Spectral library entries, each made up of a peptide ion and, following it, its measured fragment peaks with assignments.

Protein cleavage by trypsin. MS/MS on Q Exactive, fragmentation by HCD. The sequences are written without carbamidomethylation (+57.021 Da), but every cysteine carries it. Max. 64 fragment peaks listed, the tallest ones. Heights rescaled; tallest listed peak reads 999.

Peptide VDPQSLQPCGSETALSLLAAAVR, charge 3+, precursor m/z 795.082
[175.119] 303 y1+,
[185.128] 90 int. AL,
[201.124] 148 int. SL,
[226.119] 317 int. PQ,
[229.118] 128,
[242.150] 108 int. LQ,
[258.089] 99 int. PC,
[272.125] 118,
[274.187] 139 y2+,
[313.151] 123 int. PQS,
[325.187] 89,
[345.224] 228 y3+,
[381.140] 214,
[399.151] 221,
[416.262] 465 y4+,
[440.213] 104 b4+,
[487.299] 859 y5+,
[512.181] 135,
[527.241] 107 b5+,
[531.188] 161 int. PCGSE,
[554.294] 415 int. PQSLQ,
[563.332] 91,
[587.213] 394,
[600.384] 838 y6+,
[614.224] 202,
[622.320] 259 b6-H2O+,
[625.307] 150,
[632.232] 94 int. PCGSET,
[640.331] 499 b6+,
[649.346] 131,
[669.320] 129,
[685.259] 112,
[700.294] 151,
[703.272] 107,
[706.355] 420,
[713.477] 376 y7+,
[713.885] 108,
[750.377] 128 b7-H2O+,
[762.918] 119,
[768.389] 999 b7+,
[771.326] 89,
[799.434] 109,
[799.926] 108,
[800.501] 924 y8+,
[808.427] 661 y16++,
[816.349] 131,
[819.444] 292,
[854.973] 126,
[863.453] 168 y17-H2O++,
[885.366] 213,
[890.477] 522,
[903.376] 102,
[913.585] 476 y9+,
[968.024] 581,
[977.515] 149,
[984.627] 205 y10+,
[1024.569] 89,
[1060.582] 276,
[1085.678] 167 y11+,
[1089.584] 88,
[1090.604] 114,
[1132.606] 140,
[1249.612] 112,
[1358.760] 98 y14+
Estimated confidence: 99%

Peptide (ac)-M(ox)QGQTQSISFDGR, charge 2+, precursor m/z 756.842
[120.081] 55 Imm-F,
[129.103] 106,
[172.108] 137,
[175.120] 74 y1+,
[200.103] 225,
[200.140] 49,
[228.171] 163,
[232.141] 268 y2+,
[235.071] 94,
[244.166] 86,
[252.098] 54,
[256.166] 71,
[271.141] 93,
[301.187] 69,
[328.162] 152,
[340.150] 67,
[342.178] 53,
[345.225] 54,
[347.167] 96 y3+,
[380.157] 68,
[399.199] 201,
[455.263] 58,
[464.179] 71,
[481.204] 96,
[494.235] 93 y4+,
[495.256] 69,
[512.286] 93,
[581.268] 470 y5+,
[592.236] 74,
[626.280] 49,
[658.797] 56,
[667.311] 430,
[675.343] 333,
[676.345] 999 y6-H2O+,
[677.804] 91,
[678.298] 168,
[679.281] 77,
[686.319] 58,
[686.811] 344,
[694.353] 142 y6+,
[695.325] 229,
[697.316] 131,
[703.839] 83,
[748.348] 97,
[781.385] 387 y7+,
[831.432] 173,
[889.438] 139,
[890.426] 139,
[909.443] 157 y8+,
[944.517] 81,
[946.460] 75,
[1002.538] 105,
[1003.512] 126,
[1010.491] 130 y9+,
[1115.602] 67,
[1116.610] 73,
[1138.555] 89 y10+,
[1243.659] 65,
[1283.662] 92,
[1286.576] 56,
[1304.587] 186,
[1314.709] 67,
[1315.696] 55,
[1333.616] 68
Estimated confidence: 99%